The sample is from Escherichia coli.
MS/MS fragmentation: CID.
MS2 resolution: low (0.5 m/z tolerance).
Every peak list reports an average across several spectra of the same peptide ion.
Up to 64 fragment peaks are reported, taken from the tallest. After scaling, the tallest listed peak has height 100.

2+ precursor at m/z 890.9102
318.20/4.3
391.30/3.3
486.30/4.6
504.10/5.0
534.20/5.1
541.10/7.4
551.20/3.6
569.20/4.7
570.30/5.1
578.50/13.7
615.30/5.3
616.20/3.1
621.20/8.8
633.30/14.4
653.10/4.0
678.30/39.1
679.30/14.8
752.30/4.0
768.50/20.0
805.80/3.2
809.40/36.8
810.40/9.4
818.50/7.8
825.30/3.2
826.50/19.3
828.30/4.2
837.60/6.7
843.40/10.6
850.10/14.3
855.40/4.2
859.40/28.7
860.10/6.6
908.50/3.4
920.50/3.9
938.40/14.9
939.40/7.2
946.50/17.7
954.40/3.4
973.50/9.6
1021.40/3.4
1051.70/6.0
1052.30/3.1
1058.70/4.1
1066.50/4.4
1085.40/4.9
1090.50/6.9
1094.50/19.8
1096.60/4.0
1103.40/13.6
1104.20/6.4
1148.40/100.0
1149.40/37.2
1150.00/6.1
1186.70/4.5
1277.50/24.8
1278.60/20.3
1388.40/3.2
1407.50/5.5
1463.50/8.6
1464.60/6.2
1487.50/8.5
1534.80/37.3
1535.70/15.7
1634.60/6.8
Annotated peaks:
y5: 621.20
y6: 678.30
y7: 809.40
y8: 938.40
y10: 1148.40
y11: 1277.50
y13: 1463.50
y14: 1534.80
b3: 318.20
b5: 504.10
b6: 633.30
b8: 843.40
b10: 1103.40
b14: 1487.50
b15: 1634.60
y8-H2O: 920.50
b5-H2O: 486.30
b6-H2O: 615.30
b8-H2O: 825.30
b9-H2O: 954.40
b10-H2O: 1085.40
y6 13C: 679.30
y7 13C: 810.40
y8 13C: 939.40
y10 13C: 1149.40
y11 13C: 1278.60
y13 13C: 1464.60
y14 13C: 1535.70
Ranking:
1) VM(+15.99)AGEEPLEMGPTEFK | 99%
Mods: oxidation on M2; Calculated mass: 1779.8059 Da; Intensity explained: 63%; Backbone bonds with an ion: 10 of 15; Taxon: Escherichia coli; Order not shown by the fragments: V1-M2, G4-E5, P7-L8, P12-E14